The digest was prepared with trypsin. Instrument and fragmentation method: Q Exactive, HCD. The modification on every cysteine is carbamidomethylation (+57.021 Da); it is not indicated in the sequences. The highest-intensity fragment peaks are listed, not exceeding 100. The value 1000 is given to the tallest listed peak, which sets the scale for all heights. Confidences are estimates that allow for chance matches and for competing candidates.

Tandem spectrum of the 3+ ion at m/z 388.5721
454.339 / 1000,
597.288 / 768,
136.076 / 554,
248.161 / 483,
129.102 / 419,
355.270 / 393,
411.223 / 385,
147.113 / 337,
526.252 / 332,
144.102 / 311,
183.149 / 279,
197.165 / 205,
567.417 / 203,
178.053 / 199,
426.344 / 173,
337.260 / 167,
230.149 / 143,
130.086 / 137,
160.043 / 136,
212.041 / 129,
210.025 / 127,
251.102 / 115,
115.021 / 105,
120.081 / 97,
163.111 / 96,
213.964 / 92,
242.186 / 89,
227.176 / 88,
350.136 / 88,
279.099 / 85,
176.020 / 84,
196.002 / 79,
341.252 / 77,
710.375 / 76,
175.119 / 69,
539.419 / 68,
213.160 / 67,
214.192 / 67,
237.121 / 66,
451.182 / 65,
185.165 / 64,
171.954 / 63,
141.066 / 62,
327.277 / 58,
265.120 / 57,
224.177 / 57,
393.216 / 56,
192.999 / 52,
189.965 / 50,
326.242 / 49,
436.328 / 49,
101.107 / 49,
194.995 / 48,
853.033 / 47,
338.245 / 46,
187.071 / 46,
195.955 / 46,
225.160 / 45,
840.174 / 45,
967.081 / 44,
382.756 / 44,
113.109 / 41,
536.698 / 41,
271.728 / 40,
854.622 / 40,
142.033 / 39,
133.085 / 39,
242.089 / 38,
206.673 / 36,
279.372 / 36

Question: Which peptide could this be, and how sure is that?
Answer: KLIVIADYTK - 0.99

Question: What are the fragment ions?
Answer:
  101.107 a1
  129.102 y1-H2O
  130.086 y1-NH3
  136.076 imm. Y
  147.113 y1
  185.165 int. IV-CO
  187.071 int. AD
  213.160 int. IV
  214.192 a2
  224.177 b2-H2O
  225.160 b2-NH3
  227.176 int. LI
  230.149 y2-H2O
  237.121 int. YT-CO
  242.186 b2
  248.161 y2
  251.102 int. DY-CO
  265.120 int. YT
  279.099 int. DY
  326.242 int. LIV
  327.277 a3
  337.260 b3-H2O
  338.245 b3-NH3
  350.136 int. ADY
  355.270 b3
  393.216 y3-H2O
  411.223 y3
  426.344 a4
  436.328 b4-H2O
  451.182 int. ADYT
  454.339 b4
  526.252 y4
  567.417 b5
  597.288 y5
  710.375 y6

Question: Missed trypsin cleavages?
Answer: The sequence shows 1: after K1.